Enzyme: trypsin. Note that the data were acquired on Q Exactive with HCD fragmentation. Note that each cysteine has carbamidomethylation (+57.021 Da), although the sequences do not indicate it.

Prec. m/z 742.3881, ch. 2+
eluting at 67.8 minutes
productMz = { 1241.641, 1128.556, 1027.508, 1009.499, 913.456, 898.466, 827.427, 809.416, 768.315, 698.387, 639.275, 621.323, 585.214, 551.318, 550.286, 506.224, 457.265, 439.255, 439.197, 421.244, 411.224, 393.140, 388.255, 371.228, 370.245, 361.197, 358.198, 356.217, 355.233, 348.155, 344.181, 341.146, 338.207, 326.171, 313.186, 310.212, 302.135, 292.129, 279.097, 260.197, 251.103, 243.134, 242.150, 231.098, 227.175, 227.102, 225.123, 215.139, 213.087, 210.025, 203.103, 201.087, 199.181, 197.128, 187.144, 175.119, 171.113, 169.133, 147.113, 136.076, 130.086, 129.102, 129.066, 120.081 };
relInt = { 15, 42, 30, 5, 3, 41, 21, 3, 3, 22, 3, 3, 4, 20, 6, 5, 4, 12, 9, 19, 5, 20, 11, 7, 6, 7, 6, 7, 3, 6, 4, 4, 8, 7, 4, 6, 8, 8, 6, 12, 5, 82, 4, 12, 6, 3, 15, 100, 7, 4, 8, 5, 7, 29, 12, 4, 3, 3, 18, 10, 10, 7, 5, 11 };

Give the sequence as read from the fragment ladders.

Precursor: m/z 742.3881; charge: 2+; neutral mass: 1482.762 Da.

We read the y series from the C-terminus, starting from water plus a proton (19.018):
y1 147.113: +128.095 = K
y2 260.197: +113.084 = L/I
y3 388.255: +128.058 = Q
y4 551.318: +163.063 = Y
y5 698.387: +147.069 = F
y6 827.427: +129.040 = E
y7 898.466: +71.039 = A
y8 1027.508: +129.042 = E
y9 1128.556: +101.048 = T
y10 1241.641: +113.085 = L/I
What is left from the last y ion to MH+: 242.13 = a gap (could be E + L/I, or K + N, in either order)

The b ions, taken from the N-terminus, build up from a proton (1.007):
b2 243.134: +242.127 = a gap (could be E + L/I, or K + N, in either order)
b3 356.217: +113.083 = L/I
b4 457.265: +101.048 = T

Partial sequence: <gap 242.127>LTEAEFYQLK. Leu and Ile weigh the same, so both are written L.

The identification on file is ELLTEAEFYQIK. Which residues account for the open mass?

EL weighs 242.127, for the gap of 242.127.
Peptide mass: 1482.761 Da (calculated).

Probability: 99%
Fragment assignments:
imm. F 120.081
y1-H2O 129.102
y1-NH3 130.086
imm. Y 136.076
y1 147.113
internal-LL-CO 199.181
internal-EA 201.087
internal-TE-CO 203.103
internal-TE-H2O 213.087
a2 215.139
b2-H2O 225.123
internal-LL 227.175
internal-TE 231.098
internal-QI 242.150
b2 243.134
y2 260.197
internal-YQ 292.129
internal-TEA 302.135
internal-LTE-H2O 326.171
b3-H2O 338.207
internal-LTE 344.181
internal-AEF 348.155
b3 356.217
y3-H2O 370.245
y3-NH3 371.228
y3 388.255
internal-FYQ 439.197
b4-H2O 439.255
b4 457.265
y4 551.318
y10^2+ 621.323
y5 698.387
y6-H2O 809.416
y6 827.427
y7 898.466
y8-H2O 1009.499
y8 1027.508
y9 1128.556
y10 1241.641